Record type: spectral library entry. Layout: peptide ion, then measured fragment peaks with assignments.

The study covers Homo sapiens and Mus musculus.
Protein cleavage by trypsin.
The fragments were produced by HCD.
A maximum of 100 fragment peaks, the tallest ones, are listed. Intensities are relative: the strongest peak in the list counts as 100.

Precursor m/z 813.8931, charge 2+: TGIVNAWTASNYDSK
129.102  13 [y1-H2O]
130.065  3
130.086  3 [y1-NH3]
131.082  3 [a2]
136.076  6 [imm Y]
143.118  4 [int. GI-CO]
147.113  8 [y1]
158.092  3 [int. NA-CO]
159.076  18 [b2]
159.091  10 [imm W]
171.076  3
171.113  4 [int. GI]
185.165  7 [int. IV-CO]
186.087  6 [int. NA]
202.082  3 [int. SN]
212.103  3
213.160  4 [int. IV]
214.119  17 [int. VN]
215.103  3
216.134  3 [y2-H2O]
226.155  6
227.139  13
228.134  3
230.112  3
234.145  27 [y2]
244.165  12 [a3]
254.150  5 [b3-H2O]
270.181  3 [int. GIV]
272.160  100 [b3]
273.119  5 [int. ASN]
285.155  14 [int. VNA]
298.176  4
326.147  3
327.129  6
327.201  4 [int. IVN]
331.162  3 [y3-H2O]
341.187  5
343.234  9 [a4]
344.157  4
349.172  16 [y3]
353.219  4 [b4-H2O]
355.162  6
369.176  5
371.229  13 [b4]
372.167  6 [int. NAW]
386.202  5
408.186  4
412.218  4
416.177  9
426.203  9
440.205  3
440.250  10
443.225  3
457.232  4
467.262  3 [b5-H2O]
468.245  22 [b5-NH3]
473.214  3 [int. NAWT]
480.171  4 [int. SNYD]
485.272  3 [b5]
497.237  3
511.294  6
512.231  15 [y4]
515.247  4
526.241  3
528.315  4 [a6]
529.259  4
537.231  4
538.301  4 [b6-H2O]
539.284  16 [b6-NH3]
551.208  3
556.309  15 [b6]
594.288  3
609.249  3 [y5-NH3]
626.277  17 [y5]
652.256  5
662.291  5
695.302  4 [y6-H2O]
696.285  3 [y6-NH3]
713.309  34 [y6]
725.365  4 [b7-NH3]
729.358  3
757.351  8
766.336  3 [y7-H2O]
767.322  3 [y7-NH3]
784.346  36 [y7]
838.333  4
867.382  5 [y8-H2O]
868.373  4 [y8-NH3]
885.394  65 [y8]
1000.510  33
1053.464  6 [y9-H2O]
1054.454  7 [y9-NH3]
1071.474  60 [y9]
1113.594  3
1142.511  28 [y10]
1238.544  3 [y11-H2O]
1239.532  8 [y11-NH3]
1256.554  38 [y11]
1338.598  4 [y12-NH3]
1355.623  15 [y12]
Confidence in the match: 99%

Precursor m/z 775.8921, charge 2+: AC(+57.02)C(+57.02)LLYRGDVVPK
101.072  5
101.108  4 [imm K]
104.053  2
110.072  19
120.081  15
129.066  2
129.102  43 [y1-H2O]
129.112  2 [imm R]
130.087  17 [y1-NH3]
133.043  8 [imm C(cam)]
136.076  13 [imm Y]
141.102  3
145.295  1
147.113  34 [y1]
169.097  4
171.113  2
173.055  1 [int. GD]
175.119  3
185.165  4
186.124  8
187.108  3
191.118  4
197.128  1 [int. VP]
201.124  2
204.081  2 [a2]
204.134  26
209.128  4
215.049  3
219.113  3
226.120  2
226.155  21 [y2-H2O]
227.140  2 [y2-NH3]
228.135  1
232.074  8 [b2]
243.134  3
244.166  100 [y2]
246.126  1
249.100  3
249.159  8
253.093  7
257.161  1
258.145  2
267.109  4
282.182  3
299.137  1
301.097  6
317.218  9
320.122  2
343.235  3 [y3]
392.105  5 [b3]
397.184  4
407.163  2
414.180  3
425.177  5
442.300  1 [y4]
502.271  3
505.189  2 [b4]
522.195  2
540.204  7
555.246  5 [b9^2]
588.287  1
590.781  2
591.287  3
604.777  2 [b10^2]
605.298  3
618.276  2 [b5]
663.308  7
687.277  3
744.302  1
746.294  1
790.330  1
797.413  3
815.328  3
878.420  3
881.855  4
886.373  3
893.429  1
909.872  1
916.466  1
933.509  3 [y8]
937.438  2 [b7]
939.934  1
947.371  4
978.503  9
990.911  1
997.453  1
1003.531  1
1029.522  1
1037.505  1
1046.598  3 [y9]
1053.983  1
1109.490  30 [b9]
1118.565  2
1175.568  1
1205.635  1
1207.557  2
1208.557  26 [b10]
1279.629  30 [a11]
1307.624  43 [b11]
1341.695  1
Confidence in the match: 99%

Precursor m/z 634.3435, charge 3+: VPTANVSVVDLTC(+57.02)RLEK
101.071  26
120.081  35
129.102  52 [y1-H2O]
130.086  51 [y1-NH3]
145.097  19
147.113  88 [y1]
159.113  20
169.134  54 [a2]
171.113  55
173.092  19
181.061  19
181.097  26
185.165  28
186.087  68
186.124  28
187.107  33
197.129  29 [b2]
198.087  17
199.108  43
201.123  13
213.160  19
214.119  22
215.103  14
216.098  12
226.082  18
227.066  36
230.149  15
244.092  23
248.161  79
252.135  26 [int. PTA-H2O]
258.145  12 [y2-H2O]
268.165  12
270.145  16 [int. PTA]
283.104  61
283.139  14
284.086  14
285.156  12 [int. ANV]
287.135  43 [int. TAN]
288.134  17
300.191  13
301.115  46
316.165  11
354.177  15
358.210  14
384.188  37 [int. PTAN]
386.203  13 [int. TANV]
394.135  22
395.229  81
411.163  11
412.146  43
453.248  14
455.261  14 [a5]
460.254  33 [y7^2]
466.230  12 [b5-NH3]
483.257  46 [b5]
496.184  11
508.314  59
517.770  12 [y8^2]
552.279  20
554.287  13
559.211  18
567.304  21 [y9^2]
570.286  11 [int. PTANVS]
582.320  12 [b6]
601.321  37 [y16^3]
607.381  31
617.324  16
626.322  81
628.242  13
651.346  35 [b7-H2O]
660.353  40 [y11^2]
669.357  18 [b7]
694.413  87
705.371  37 [y5]
709.890  17 [y12^2]
726.321  11
744.328  23
766.910  22 [y13^2]
768.423  16 [b8]
773.393  11
791.398  14
802.427  46 [y14^2]
806.419  73 [y6]
808.415  11
841.481  84
852.950  55 [y15^2]
857.415  26
858.443  18
901.485  17 [y16^2]
919.503  62 [y7]
987.486  11
1004.486  13
1017.521  14
1026.556  31
1034.530  100 [y8]
1133.597  77 [y9]
1141.597  21
1173.588  11
1232.672  25 [y10]
1319.700  61 [y11]
Confidence in the match: 99%

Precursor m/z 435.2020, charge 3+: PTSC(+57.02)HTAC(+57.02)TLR
101.072  8
101.108  3
105.066  7
110.072  100 [imm H]
116.071  7
120.081  47
129.066  8
129.103  52
130.087  30
131.118  6
133.043  14 [imm C(cam)]
136.076  20
143.082  2
147.113  39
158.093  8 [y1-NH3]
161.092  3
166.062  8
171.113  14 [a2]
173.130  2
175.119  33 [y1]
176.108  17
183.149  3
185.165  27
187.145  3
197.129  2
199.108  4 [b2]
201.123  2
204.135  6
212.103  15
213.160  6
215.140  3
221.129  12
223.108  3
231.113  3
234.136  7
235.119  9
237.135  7
239.114  2
242.150  7
243.092  6
244.076  3
248.072  2
257.161  3
258.146  3 [a3]
260.199  2
262.151  20
265.130  2
270.145  2
271.086  11
271.176  3 [y2-NH3]
275.171  4
278.121  14
288.204  7 [y2]
289.097  12
298.097  7
307.145  4
310.177  11
329.670  23
331.115  3
331.150  19
332.209  8
350.222  13
369.212  3
375.166  8
379.203  3
385.254  6
389.250  3 [y3]
407.192  3
417.191  46
418.175  47
420.712  11 [y7-H2O^2]
424.223  10
429.716  6 [y7^2]
458.185  4
482.294  3
501.227  7 [y8-NH3^2]
504.247  2
505.236  3
506.241  8
509.729  3 [y8^2]
521.273  46
529.312  3
549.282  14 [y4]
593.366  2
603.770  4 [y10^2]
618.320  8
619.322  16
620.321  30 [y5]
630.381  3
640.325  14
644.432  2
658.328  9
677.333  2
703.357  6 [y6-H2O]
720.369  9
721.367  30 [y6]
741.485  7
840.408  3 [y7-H2O]
858.425  9 [y7]
1019.453  2
Confidence in the match: 99%